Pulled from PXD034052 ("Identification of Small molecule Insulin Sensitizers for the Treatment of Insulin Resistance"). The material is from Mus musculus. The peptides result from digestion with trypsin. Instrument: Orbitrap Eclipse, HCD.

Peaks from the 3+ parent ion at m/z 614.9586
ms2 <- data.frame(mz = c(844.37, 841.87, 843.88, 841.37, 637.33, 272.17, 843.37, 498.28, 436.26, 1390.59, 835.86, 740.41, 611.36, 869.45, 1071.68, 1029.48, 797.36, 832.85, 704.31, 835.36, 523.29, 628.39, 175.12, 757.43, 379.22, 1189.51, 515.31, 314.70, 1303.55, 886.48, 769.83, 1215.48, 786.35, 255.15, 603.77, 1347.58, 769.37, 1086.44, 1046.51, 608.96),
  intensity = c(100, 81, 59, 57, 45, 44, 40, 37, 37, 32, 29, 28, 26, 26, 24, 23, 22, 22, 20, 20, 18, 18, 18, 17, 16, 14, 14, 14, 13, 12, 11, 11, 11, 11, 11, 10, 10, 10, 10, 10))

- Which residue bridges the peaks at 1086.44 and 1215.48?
  That is a gap of 129.04, so it matches glutamate (E) (residue mass 129.04).

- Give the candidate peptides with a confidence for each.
  [+304.2071]-MSNC[+57.0215]C[+57.0215]EEISRPR [confident]

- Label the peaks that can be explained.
  y1+ 175.12 | y2-NH3+ 255.15 | y2+ 272.17 | y5++ 314.70 | y6++ 379.22 | b1+ 436.26 | y4-NH3+ 498.28 | y4+ 515.31 | b2+ 523.29 | y9++ 603.77 | parent-H2O+++ 608.96 | y5-NH3+ 611.36 | y5+ 628.39 | b3+ 637.33 | y11++ 704.31 | y6-NH3+ 740.41 | y6+ 757.43 | a4+ 769.37 | b10++ 786.35 | b4+ 797.36 | y7-NH3+ 869.45 | y7+ 886.48 | y8-NH3+ 1029.48 | y8+ 1046.51 | b6+ 1086.44 | y9-NH3+ 1189.51 | b7+ 1215.48 | y10-NH3+ 1303.55 | y11-NH3+ 1390.59

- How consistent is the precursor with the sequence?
  Error in ppm: +1.8 (calculated m/z 614.9575).

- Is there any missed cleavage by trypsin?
  None present.

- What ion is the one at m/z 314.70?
  It is y5++ at m/z 314.70: the last 5 residues (ISRPR), charge 2+.